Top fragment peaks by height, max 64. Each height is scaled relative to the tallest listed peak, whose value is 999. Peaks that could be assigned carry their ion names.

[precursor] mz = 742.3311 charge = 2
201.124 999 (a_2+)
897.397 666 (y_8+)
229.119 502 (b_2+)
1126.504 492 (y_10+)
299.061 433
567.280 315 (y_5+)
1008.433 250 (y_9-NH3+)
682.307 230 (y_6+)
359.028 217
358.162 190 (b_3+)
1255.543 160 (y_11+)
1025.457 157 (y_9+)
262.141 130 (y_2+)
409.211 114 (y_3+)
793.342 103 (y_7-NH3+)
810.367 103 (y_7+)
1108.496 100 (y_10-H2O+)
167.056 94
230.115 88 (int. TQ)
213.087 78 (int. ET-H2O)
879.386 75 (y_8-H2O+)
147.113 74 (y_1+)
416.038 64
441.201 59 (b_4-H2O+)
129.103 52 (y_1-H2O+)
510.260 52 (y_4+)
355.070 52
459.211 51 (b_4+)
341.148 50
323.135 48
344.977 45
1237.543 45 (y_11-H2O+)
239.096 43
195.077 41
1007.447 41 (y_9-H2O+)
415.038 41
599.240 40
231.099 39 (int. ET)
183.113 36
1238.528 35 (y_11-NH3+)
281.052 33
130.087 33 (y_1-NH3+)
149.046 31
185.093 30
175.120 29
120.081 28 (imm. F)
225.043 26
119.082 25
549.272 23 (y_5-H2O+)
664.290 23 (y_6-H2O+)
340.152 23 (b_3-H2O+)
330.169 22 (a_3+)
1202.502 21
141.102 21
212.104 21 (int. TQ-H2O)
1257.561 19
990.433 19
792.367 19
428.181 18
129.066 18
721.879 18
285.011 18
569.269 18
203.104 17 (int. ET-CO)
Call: DLETQSQDGTFDK [99%]
PTMs: none; Monoisotopic mass: 1482.6474 Da; Bonds covered: 11 of 12; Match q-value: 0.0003; Protein match: Small ribosomal subunit protein uS2 (rpsB, A0A176X538); Measured neutral mass: 1482.648 Da; Residues whose order the peaks leave open: D1-L2

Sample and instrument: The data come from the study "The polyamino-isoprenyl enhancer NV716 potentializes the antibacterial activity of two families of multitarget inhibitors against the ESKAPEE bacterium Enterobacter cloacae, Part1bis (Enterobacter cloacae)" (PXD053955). Sampled organism(s): Enterobacter cloacae. Sample details: strain: ATCC 23355; material: cell lysate; extract: streptavidin enrichment of click-labelled proteins. The peptides result from digestion with trypsin. The experiment used Q Exactive Plus as its mass spectrometer. The peak lists were processed by MaxQuant, which moves fragments of known charge to their 1+ m/z.